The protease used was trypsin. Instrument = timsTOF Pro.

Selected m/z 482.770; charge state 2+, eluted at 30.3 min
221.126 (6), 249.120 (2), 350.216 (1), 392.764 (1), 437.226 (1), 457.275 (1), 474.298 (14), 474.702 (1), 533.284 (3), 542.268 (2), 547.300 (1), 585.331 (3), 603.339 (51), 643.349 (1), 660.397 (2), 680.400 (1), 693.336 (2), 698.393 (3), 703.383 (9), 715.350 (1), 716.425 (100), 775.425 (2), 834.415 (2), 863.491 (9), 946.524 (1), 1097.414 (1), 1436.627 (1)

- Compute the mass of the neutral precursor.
  963.525 Da, found by subtracting 1.00728 from the m/z and multiplying the difference by 2.

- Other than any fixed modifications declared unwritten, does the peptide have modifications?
  No modification to report.

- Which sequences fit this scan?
  TFLESVIR [almost certain]

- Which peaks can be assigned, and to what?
  a2 221.126; b2 249.120; y4-NH3 457.275; y4 474.298; y5-H2O 585.331; y5 603.339; y6 716.425; y7 863.491

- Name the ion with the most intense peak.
  The annotation at m/z 716.425 is y6, which stands for the last 6 residues (LESVIR), charge 1+.